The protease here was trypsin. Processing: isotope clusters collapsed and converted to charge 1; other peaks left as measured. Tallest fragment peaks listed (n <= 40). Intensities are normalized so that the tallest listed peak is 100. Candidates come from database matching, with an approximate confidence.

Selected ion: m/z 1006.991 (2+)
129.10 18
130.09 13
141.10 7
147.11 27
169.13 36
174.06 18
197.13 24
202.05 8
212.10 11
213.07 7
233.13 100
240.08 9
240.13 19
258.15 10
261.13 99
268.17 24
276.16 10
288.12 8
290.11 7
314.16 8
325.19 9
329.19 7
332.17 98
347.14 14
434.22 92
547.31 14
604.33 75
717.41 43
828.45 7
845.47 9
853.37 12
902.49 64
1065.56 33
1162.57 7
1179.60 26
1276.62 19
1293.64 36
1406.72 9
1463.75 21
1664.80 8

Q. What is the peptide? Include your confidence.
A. M[+15.9949]LAW[+31.9898]GLNNYGQLGITGEK, 0.90

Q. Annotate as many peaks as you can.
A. y1-H2O = 129.10, y1-NH3 = 130.09, y1 = 147.11, b2-CH4SO = 197.13, a2 = 233.13, y2-H2O = 258.15, b2 = 261.13, b3-CH4SO = 268.17, y2 = 276.16, internal TGE = 288.12, internal AW[+31.9898] = 290.11, b3-H2O = 314.16, b3 = 332.17, internal AW[+31.9898]G = 347.14, y4 = 434.22, y5 = 547.31, y6 = 604.33, y7 = 717.41, y8-NH3 = 828.45, y8 = 845.47, y9 = 902.49, y10 = 1065.56, y11-NH3 = 1162.57, y11 = 1179.60, y12-NH3 = 1276.62, y12 = 1293.64, y13 = 1406.72, y14 = 1463.75, y15-NH3 = 1664.80

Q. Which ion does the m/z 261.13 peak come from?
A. The ion b2 accounts for m/z 261.13: the first 2 residues (ML), charge 1+.

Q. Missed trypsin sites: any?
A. Count: 0.